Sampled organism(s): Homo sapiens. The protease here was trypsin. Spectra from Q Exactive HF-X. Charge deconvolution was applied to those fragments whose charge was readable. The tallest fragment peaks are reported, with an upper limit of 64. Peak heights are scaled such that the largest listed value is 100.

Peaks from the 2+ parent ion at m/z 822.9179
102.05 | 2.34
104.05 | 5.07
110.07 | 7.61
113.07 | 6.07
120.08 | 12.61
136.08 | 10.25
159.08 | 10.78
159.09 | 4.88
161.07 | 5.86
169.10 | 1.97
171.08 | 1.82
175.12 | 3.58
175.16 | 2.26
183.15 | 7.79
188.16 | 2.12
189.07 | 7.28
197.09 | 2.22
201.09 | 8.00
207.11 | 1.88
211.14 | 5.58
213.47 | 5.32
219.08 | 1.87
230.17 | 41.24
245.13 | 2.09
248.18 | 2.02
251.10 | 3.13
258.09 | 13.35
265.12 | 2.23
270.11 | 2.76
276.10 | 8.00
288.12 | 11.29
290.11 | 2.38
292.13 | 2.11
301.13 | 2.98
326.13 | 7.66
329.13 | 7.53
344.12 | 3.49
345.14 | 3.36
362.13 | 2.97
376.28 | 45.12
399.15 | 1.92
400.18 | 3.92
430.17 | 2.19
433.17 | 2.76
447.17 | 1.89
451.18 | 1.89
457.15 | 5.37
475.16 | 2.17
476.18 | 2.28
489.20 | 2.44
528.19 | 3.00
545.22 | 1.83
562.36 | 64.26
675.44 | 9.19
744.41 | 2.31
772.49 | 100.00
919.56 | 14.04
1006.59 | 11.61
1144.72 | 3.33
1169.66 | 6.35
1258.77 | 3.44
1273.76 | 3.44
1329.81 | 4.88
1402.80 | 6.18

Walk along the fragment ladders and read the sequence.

In neutral form, the 2+ precursor at m/z 822.9179 has a mass of 1643.821 Da.

y series | from C-terminus | start H2O + H+ (19.018):
y1 376.28: +357.26 = K(+229.16)
y2 562.36: +186.08 = W
y3 675.44: +113.08 = L/I
y4 772.49: +97.05 = P
y5 919.56: +147.07 = F
y6 1006.59: +87.03 = S
y7 1169.66: +163.07 = Y
Beyond the last y ion, up to the whole peptide (MH+): 475.17 = an open gap

Start at 1.007 (a proton) and follow the b series from the N-terminus:
b2 189.07: +188.06 = a mass that would fit G + M, or S + T
b3 276.10: +87.03 = S
b5 476.18: +200.08 = a mass that would fit A + E

Result: (188.06 Da)S(200.08 Da)YSFPLWK(tmt), incomplete where a mass is shown. Read L as L or I.

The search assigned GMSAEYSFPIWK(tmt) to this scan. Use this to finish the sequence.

GM accounts for the 188.06 gap (calc. 188.062).
AE accounts for the 200.08 gap (calc. 200.080).
Calculated mass 1643.822 Da; observed 1643.821 Da.

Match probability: 0.99
Matched peaks:
ion	m/z
y4	772.49
y2	562.36
y1	376.28
tag ion	230.17
y5	919.56
b3-H2O	258.09
Imm-F	120.08
y6	1006.59
int(SAE)	288.12
int(SA)	159.08
Imm-Y	136.08
y3	675.44
int(AE)	201.09
b3	276.10
int(PI-CO)	183.15
b4-H2O	329.13
b2	189.07
y7	1169.66
a2	161.07
int(PI)	211.14
Imm-M	104.05
Imm-W	159.09
int(YS)	251.10
int(SAE-H2O)	270.11
int(MSA)	290.11
Imm-E	102.05
b5	476.18
int(FP)	245.13
int(SAEY)	451.18
int(MS)	219.08